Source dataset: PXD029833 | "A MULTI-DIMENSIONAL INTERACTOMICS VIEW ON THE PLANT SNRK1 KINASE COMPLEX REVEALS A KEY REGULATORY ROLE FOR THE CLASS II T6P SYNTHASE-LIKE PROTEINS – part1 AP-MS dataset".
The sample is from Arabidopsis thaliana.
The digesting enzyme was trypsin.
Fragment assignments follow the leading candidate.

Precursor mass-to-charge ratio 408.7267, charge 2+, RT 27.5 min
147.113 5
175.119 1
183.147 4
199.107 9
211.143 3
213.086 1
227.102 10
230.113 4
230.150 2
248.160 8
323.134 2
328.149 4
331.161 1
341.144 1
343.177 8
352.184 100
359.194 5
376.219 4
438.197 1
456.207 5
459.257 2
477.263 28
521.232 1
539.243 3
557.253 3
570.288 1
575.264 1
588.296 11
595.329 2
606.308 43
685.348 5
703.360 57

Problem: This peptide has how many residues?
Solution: Its length is 7 residues.

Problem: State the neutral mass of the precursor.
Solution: Mass (neutral) 815.439 Da, computed as (m/z − 1.00728) × 2.

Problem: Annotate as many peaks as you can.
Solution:
147.11	y(1)
248.16	y(2)
376.22	y(3)
477.26	y(4)
606.31	y(5)
703.36	y(6)
352.18	y(6)^2
211.14	b(2)
230.15	y(2)-H2O
359.19	y(3)-NH3
459.26	y(4)-H2O
588.30	y(5)-H2O
685.35	y(6)-H2O
343.18	y(6)-H2O^2
183.15	a(2)
199.11	int. PE-CO
227.10	int. PE
230.11	int. TQ
328.15	int. PET
331.16	int. TQT
456.21	int. PETQ
557.25	int. PETQT

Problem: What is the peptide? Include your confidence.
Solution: LPETQTK
Match probability: 99%

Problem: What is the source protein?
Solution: Alpha,alpha-trehalose-phosphate synthase [UDP-forming] 5 (TPS5, O23617), residues 317 to 323.